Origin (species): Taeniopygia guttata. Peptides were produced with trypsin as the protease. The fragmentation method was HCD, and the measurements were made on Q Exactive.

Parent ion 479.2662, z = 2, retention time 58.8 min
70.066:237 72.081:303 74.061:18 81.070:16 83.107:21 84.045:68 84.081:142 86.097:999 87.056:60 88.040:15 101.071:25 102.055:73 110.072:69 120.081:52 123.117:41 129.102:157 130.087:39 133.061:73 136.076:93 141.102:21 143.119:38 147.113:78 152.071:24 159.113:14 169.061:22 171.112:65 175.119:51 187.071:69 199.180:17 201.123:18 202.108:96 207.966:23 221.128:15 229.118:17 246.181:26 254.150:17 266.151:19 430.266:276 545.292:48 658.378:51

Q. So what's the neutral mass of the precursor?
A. Take the m/z, subtract 1.00728, multiply what remains by 2, and you get 956.518 Da.

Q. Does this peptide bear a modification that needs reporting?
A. No, there is none to report.

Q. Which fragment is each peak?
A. 86.097: immonium L/I, 72.081: immonium V, 430.266: y4, 70.066: immonium P, 129.102: y1-H2O, 84.081: immonium K-NH3, 147.113: y1, 102.055: a1, 187.071: b2, 84.045: immonium E-H2O, 171.112: internal GL, 658.378: y6, 545.292: y5, 130.087: y1-NH3, 143.119: internal GL-CO, 246.181: y2, 169.061: b2-H2O, 201.123: internal LD-CO, 229.118: internal LD, 88.040: immonium D

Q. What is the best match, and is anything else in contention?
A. EGLLDPSVK - 99%

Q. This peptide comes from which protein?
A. ERI1 exoribonuclease 3 (ERI3, A0A674HRW8), residues 201 to 209.

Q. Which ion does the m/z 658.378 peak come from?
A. Ion: y6. m/z: 658.378. Corresponds to the last 6 residues (LDPSVK), charge 1+.

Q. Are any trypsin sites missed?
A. No, none.